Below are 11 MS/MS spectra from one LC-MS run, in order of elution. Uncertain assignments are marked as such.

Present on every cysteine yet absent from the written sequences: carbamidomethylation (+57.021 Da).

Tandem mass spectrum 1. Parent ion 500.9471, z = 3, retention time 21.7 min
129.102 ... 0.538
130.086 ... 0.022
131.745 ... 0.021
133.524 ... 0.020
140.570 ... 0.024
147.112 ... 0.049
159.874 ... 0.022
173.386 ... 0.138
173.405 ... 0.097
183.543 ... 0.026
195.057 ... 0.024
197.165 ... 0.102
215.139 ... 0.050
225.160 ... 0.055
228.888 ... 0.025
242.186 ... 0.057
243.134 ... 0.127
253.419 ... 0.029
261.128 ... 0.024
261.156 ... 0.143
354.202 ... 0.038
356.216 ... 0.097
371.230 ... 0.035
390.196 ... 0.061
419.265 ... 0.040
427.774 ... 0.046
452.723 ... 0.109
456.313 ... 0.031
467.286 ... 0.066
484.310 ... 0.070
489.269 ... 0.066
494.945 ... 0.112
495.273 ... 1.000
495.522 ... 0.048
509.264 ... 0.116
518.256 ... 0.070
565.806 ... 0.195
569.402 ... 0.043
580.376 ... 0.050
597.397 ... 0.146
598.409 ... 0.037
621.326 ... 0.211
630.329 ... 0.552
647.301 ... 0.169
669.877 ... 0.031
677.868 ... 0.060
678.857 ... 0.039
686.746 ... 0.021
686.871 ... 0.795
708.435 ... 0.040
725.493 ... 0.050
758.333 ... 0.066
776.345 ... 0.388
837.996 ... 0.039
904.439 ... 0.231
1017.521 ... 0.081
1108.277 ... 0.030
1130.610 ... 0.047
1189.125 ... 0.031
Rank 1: KLELIKEEQEGGK (confident)
Modified residues: none
Monoisotopic mass: 1499.8195 Da
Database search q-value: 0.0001
Precursor neutral mass: 1499.819 Da
Assignments:
147.11: y(1)
261.16: y(3)
390.20: y(4)
518.26: y(5)
647.30: y(6)
776.35: y(7)
904.44: y(8)
452.72: y(8)^2
1017.52: y(9)
509.26: y(9)^2
1130.61: y(10)
565.81: y(10)^2
630.33: y(11)^2
686.87: y(12)^2
242.19: b(2)
371.23: b(3)
484.31: b(4)
597.40: b(5)
725.49: b(6)
427.77: b(7)^2
677.87: b(12)^2
129.10: y(1)-H2O
130.09: y(1)-NH3
758.33: y(7)-H2O
621.33: y(11)-H2O^2
225.16: b(2)-NH3
354.20: b(3)-NH3
467.29: b(4)-NH3
580.38: b(5)-NH3
569.40: a(5)
494.95: p-H2O^3
495.27: p-NH3^3
215.14: internal LE-CO
243.13: internal LE
356.22: internal LEL

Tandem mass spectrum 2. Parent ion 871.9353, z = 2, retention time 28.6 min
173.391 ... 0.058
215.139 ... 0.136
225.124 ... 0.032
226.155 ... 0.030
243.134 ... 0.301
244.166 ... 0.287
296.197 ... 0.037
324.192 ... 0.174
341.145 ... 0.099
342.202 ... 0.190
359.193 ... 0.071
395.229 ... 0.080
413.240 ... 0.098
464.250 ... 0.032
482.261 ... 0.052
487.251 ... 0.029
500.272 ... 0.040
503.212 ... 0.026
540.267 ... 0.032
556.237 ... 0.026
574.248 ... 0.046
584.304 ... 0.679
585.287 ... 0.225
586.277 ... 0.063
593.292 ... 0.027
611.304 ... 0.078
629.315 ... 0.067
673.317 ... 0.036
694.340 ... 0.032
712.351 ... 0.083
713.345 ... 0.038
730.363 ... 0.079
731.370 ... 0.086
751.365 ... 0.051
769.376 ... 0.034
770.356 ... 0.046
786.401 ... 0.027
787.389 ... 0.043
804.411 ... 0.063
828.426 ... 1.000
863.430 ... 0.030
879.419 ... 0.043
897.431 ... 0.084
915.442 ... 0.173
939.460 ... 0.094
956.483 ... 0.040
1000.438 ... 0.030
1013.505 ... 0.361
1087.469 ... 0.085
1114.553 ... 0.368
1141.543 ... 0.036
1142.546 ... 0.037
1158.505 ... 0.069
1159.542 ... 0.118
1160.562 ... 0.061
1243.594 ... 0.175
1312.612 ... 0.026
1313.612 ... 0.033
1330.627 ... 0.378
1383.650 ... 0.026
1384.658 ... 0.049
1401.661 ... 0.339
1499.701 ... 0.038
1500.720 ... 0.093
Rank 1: ELVASETGQPFPQDPK (confident)
Modified residues: none
Monoisotopic mass: 1741.8523 Da
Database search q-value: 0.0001
Precursor neutral mass: 1741.856 Da
Assignments:
244.17: y(2)
359.19: y(3)
487.25: y(4)
584.30: y(5)
731.37: y(6)
828.43: y(7)
956.48: y(8)
1013.51: y(9)
1114.55: y(10)
1243.59: y(11)
1330.63: y(12)
1401.66: y(13)
1500.72: y(14)
243.13: b(2)
342.20: b(3)
413.24: b(4)
500.27: b(5)
629.32: b(6)
730.36: b(7)
787.39: b(8)
915.44: b(9)
1499.70: b(14)
226.16: y(2)-H2O
939.46: y(8)-NH3
1312.61: y(12)-H2O
1313.61: y(12)-NH3
1383.65: y(13)-H2O
225.12: b(2)-H2O
324.19: b(3)-H2O
395.23: b(4)-H2O
482.26: b(5)-H2O
611.30: b(6)-H2O
712.35: b(7)-H2O
769.38: b(8)-H2O
897.43: b(9)-H2O
1141.54: b(11)-H2O
1142.55: b(11)-NH3
215.14: a(2)
341.15: internal PQD

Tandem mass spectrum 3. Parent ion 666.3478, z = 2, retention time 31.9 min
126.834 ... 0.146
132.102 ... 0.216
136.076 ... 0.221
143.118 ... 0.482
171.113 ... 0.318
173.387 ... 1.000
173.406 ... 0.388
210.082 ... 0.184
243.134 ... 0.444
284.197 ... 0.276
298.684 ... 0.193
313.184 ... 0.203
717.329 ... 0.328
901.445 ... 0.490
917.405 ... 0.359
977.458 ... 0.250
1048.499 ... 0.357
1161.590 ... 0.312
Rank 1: AVLAAKEEMGAEL (fairly confident)
Modified residues: none
Monoisotopic mass: 1330.6803 Da
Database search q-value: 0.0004
Precursor neutral mass: 1330.681 Da
Assignments:
132.10: y(1)
977.46: y(9)
1048.50: y(10)
1161.59: y(11)
171.11: b(2)
284.20: b(3)
243.13: y(2)-H2O
143.12: a(2)

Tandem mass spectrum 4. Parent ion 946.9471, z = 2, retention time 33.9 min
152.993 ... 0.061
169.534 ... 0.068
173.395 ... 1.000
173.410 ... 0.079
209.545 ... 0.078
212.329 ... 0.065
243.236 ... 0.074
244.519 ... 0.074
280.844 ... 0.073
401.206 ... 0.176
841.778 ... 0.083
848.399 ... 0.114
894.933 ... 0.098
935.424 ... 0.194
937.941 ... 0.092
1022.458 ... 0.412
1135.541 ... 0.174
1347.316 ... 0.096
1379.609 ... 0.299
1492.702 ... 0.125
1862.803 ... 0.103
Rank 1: TIDAIDEISSPLEHDHT (fairly confident)
Modified residues: none
Monoisotopic mass: 1891.8800 Da
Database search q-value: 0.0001
Precursor neutral mass: 1891.880 Da
Assignments:
848.40: y(7)
935.42: y(8)
1022.46: y(9)
1135.54: y(10)
1379.61: y(12)
1492.70: y(13)
401.21: b(4)
937.94: p-H2O^2

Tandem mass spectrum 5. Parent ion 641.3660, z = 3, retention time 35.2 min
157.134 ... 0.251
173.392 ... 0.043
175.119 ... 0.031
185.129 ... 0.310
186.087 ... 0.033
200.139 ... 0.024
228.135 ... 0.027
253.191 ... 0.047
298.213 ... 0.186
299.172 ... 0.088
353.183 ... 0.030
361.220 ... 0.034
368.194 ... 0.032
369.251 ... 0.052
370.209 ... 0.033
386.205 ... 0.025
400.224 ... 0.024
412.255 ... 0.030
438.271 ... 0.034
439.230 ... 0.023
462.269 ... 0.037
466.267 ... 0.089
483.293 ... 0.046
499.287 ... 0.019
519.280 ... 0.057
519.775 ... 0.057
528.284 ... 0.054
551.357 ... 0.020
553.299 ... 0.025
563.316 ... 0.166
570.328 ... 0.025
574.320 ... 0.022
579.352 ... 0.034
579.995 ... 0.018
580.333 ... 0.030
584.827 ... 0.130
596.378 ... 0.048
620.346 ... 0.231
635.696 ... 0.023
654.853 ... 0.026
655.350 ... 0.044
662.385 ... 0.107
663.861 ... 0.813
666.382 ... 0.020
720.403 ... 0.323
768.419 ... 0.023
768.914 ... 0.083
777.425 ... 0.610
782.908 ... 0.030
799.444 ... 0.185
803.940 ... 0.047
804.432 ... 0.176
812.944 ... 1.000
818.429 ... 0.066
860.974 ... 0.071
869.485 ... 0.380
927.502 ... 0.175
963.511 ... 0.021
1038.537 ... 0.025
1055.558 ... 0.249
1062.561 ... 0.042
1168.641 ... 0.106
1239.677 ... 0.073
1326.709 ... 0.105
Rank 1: ALIANLSAIQQHVTTSVR (confident)
Modified residues: none
Monoisotopic mass: 1921.0745 Da
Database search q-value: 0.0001
Precursor neutral mass: 1921.076 Da
Assignments:
175.12: y(1)
361.22: y(3)
462.27: y(4)
563.32: y(5)
662.39: y(6)
799.44: y(7)
400.22: y(7)^2
927.50: y(8)
1055.56: y(9)
528.28: y(9)^2
1168.64: y(10)
584.83: y(10)^2
1239.68: y(11)
620.35: y(11)^2
1326.71: y(12)
663.86: y(12)^2
720.40: y(13)^2
777.43: y(14)^2
812.94: y(15)^2
869.49: y(16)^2
580.00: y(16)^3
185.13: b(2)
298.21: b(3)
369.25: b(4)
483.29: b(5)
596.38: b(6)
1038.54: y(9)-NH3
519.28: y(9)-H2O^2
519.78: y(9)-NH3^2
654.85: y(12)-H2O^2
655.35: y(12)-NH3^2
768.42: y(14)-H2O^2
768.91: y(14)-NH3^2
803.94: y(15)-H2O^2
804.43: y(15)-NH3^2
860.97: y(16)-NH3^2
466.27: b(5)-NH3
579.35: b(6)-NH3
666.38: b(7)-NH3
157.13: a(2)
635.70: p-NH3^3
186.09: internal AN
200.14: internal NL-CO
228.14: internal NL
299.17: internal IAN
370.21: internal IQQ
386.21: internal ANLS
412.26: internal LIAN
439.23: internal HVTT
580.33: y(16)^3 M+1

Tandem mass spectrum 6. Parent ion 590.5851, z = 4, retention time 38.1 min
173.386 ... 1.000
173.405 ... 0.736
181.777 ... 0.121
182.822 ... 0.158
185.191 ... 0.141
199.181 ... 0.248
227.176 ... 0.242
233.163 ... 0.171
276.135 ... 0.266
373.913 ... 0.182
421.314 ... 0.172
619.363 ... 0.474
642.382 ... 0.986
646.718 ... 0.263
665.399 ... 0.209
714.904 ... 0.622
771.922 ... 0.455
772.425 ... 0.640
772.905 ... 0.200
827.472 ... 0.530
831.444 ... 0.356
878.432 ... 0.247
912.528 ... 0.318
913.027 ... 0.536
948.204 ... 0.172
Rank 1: FQFLGIGDVVPVKKPDPAIYR (fairly confident)
Modified residues: none
Monoisotopic mass: 2358.3100 Da
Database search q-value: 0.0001
Precursor neutral mass: 2358.311 Da
Assignments:
619.36: y(5)
831.44: y(7)
642.38: y(11)^2
827.47: y(15)^2
912.53: y(17)^2
276.14: b(2)
878.43: b(8)
665.40: internal PVKKPD
913.03: y(17)^2 M+1

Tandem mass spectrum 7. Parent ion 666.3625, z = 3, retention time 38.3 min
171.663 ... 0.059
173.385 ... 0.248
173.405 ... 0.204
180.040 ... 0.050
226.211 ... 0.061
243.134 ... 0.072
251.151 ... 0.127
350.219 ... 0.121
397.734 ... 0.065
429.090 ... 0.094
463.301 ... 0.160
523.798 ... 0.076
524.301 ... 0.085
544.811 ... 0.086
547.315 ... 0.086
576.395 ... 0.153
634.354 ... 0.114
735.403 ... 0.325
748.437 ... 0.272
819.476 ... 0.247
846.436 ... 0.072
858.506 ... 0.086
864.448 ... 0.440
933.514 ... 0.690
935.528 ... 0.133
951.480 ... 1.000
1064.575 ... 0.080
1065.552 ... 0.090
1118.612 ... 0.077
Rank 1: LHVILGDANLSETSTWLK (confident)
Modified residues: none
Monoisotopic mass: 1996.0629 Da
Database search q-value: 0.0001
Precursor neutral mass: 1996.066 Da
Assignments:
547.32: y(4)
634.35: y(5)
735.40: y(6)
864.45: y(7)
951.48: y(8)
1064.58: y(9)
251.15: b(2)
350.22: b(3)
463.30: b(4)
576.40: b(5)
748.44: b(7)
819.48: b(8)
933.51: b(9)
523.80: b(10)^2
846.44: y(7)-H2O
524.30: b(10)^2 M+1

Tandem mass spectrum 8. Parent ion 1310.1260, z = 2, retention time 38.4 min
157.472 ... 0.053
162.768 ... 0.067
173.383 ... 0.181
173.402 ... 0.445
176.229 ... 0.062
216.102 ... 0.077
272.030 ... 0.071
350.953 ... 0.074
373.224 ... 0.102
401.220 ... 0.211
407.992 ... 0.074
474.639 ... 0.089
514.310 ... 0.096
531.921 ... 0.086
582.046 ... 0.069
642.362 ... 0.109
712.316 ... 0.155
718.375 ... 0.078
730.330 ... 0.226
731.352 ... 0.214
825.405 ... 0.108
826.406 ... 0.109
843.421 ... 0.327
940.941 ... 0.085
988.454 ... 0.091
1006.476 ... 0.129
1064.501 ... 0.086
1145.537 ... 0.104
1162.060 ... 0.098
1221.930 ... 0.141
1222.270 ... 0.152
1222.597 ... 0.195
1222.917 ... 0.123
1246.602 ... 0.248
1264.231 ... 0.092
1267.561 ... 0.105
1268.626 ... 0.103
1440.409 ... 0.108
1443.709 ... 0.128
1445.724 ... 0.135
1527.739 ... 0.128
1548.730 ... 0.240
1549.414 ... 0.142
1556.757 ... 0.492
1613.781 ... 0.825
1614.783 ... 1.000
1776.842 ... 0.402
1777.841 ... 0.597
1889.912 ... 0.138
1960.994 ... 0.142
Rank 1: SEAELEALYGPNVTEDGIGGEEALR (fairly confident)
Modified residues: none
Monoisotopic mass: 2618.2348 Da
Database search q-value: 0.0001
Precursor neutral mass: 2618.237 Da
Assignments:
1145.54: y(11)
1246.60: y(12)
1556.76: y(15)
1613.78: y(16)
1776.84: y(17)
1889.91: y(18)
1960.99: y(19)
730.33: b(7)
843.42: b(8)
1006.48: b(9)
712.32: b(7)-H2O
825.41: b(8)-H2O
988.45: b(9)-H2O
826.41: b(8)-H2O M+1
1614.78: y(16) M+1
1777.84: y(17) M+1

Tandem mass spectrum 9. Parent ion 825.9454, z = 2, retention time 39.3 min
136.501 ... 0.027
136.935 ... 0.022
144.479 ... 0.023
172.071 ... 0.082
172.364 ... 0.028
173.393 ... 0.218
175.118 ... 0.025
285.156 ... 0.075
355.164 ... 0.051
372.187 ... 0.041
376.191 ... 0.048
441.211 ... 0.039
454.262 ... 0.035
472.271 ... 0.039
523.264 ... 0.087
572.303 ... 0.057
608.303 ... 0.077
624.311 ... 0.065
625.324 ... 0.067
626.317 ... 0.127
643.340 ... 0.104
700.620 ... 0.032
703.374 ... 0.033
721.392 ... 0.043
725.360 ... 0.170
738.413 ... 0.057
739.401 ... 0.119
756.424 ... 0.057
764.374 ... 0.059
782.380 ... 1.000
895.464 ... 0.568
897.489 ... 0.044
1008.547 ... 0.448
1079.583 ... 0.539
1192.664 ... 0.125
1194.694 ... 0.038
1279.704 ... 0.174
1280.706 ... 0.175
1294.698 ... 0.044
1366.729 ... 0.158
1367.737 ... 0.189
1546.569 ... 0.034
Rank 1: GNISSLALIGTTFSNR (confident)
Modified residues: none
Monoisotopic mass: 1649.8737 Da
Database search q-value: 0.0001
Precursor neutral mass: 1649.876 Da
Assignments:
175.12: y(1)
376.19: y(3)
523.26: y(4)
624.31: y(5)
725.36: y(6)
782.38: y(7)
895.46: y(8)
1008.55: y(9)
1079.58: y(10)
1192.66: y(11)
1279.70: y(12)
1366.73: y(13)
172.07: b(2)
285.16: b(3)
372.19: b(4)
572.30: b(6)
643.34: b(7)
756.42: b(8)
764.37: y(7)-H2O
355.16: b(4)-NH3
441.21: b(5)-H2O
625.32: b(7)-H2O
626.32: b(7)-NH3
738.41: b(8)-H2O
739.40: b(8)-NH3
1280.71: y(12) M+1
1367.74: y(13) M+1

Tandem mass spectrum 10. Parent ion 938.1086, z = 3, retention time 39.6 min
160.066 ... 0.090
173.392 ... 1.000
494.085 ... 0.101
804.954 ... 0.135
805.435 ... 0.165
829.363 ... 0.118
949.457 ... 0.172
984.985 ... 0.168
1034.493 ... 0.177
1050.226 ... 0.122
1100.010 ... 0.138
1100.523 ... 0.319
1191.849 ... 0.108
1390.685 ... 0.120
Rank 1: ELNEQMVAGVEHENPDEFILLDDR (tentative)
Precursor neutral mass: 2811.304 Da
Assignments:
949.46: y(16)^2
984.99: y(17)^2
1034.49: y(18)^2
1100.01: y(19)^2

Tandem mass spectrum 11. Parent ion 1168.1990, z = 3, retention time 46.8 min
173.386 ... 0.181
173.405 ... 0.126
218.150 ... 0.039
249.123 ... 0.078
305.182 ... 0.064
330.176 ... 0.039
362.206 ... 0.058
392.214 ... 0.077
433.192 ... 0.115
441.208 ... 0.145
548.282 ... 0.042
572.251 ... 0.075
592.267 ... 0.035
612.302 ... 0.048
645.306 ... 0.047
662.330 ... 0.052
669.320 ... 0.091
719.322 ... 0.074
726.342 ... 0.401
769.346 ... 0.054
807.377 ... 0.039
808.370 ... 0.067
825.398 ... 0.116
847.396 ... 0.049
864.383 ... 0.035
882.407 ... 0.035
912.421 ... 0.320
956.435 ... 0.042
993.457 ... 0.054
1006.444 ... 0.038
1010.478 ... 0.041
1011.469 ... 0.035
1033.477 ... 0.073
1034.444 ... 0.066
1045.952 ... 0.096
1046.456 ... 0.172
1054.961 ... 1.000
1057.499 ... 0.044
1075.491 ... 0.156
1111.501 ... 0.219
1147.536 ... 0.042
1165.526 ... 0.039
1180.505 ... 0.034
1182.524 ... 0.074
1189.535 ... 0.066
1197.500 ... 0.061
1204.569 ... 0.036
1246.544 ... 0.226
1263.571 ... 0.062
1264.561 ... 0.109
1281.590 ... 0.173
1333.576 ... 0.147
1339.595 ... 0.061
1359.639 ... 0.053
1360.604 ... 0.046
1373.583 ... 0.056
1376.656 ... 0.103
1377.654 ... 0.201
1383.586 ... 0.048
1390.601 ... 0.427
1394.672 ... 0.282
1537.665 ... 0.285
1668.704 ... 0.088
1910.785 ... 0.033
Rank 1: TFLWNYGQGDVLPTGGQMFGSGNYWGGGYSSAK (confident)
Modified residues: none
Monoisotopic mass: 3501.5724 Da
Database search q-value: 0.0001
Precursor neutral mass: 3501.575 Da
Assignments:
218.15: y(2)
305.18: y(3)
392.21: y(4)
612.30: y(6)
669.32: y(7)
726.34: y(8)
912.42: y(9)
1075.49: y(10)
1189.54: y(11)
1246.54: y(12)
1333.58: y(13)
1390.60: y(14)
1537.67: y(15)
769.35: y(15)^2
1668.70: y(16)
1910.79: y(19)
1006.44: y(20)^2
1054.96: y(21)^2
1111.50: y(22)^2
1339.60: y(27)^2
249.12: b(2)
362.21: b(3)
548.28: b(4)
662.33: b(5)
825.40: b(6)
882.41: b(7)
1010.48: b(8)
1182.52: b(10)
1281.59: b(11)
1394.67: b(12)
1373.58: y(14)-NH3
1045.95: y(21)-H2O^2
1046.46: y(21)-NH3^2
645.31: b(5)-NH3
807.38: b(6)-H2O
808.37: b(6)-NH3
993.46: b(8)-NH3
1263.57: b(11)-H2O
1264.56: b(11)-NH3
1376.66: b(12)-H2O
1377.65: b(12)-NH3
441.21: internal PTGGQ
572.25: internal PTGGQM

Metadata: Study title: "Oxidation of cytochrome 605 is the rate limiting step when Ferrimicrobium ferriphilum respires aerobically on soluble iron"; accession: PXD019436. Species: Ferrimicrobium acidiphilum DSM 19497. Sample conditions: run type: fraction series; strain: DSM 19497; material: cells; fraction: basic reverse phase fraction 05. Enzyme: trypsin. The fragmentation method was HCD, and the measurements were made on Orbitrap Fusion.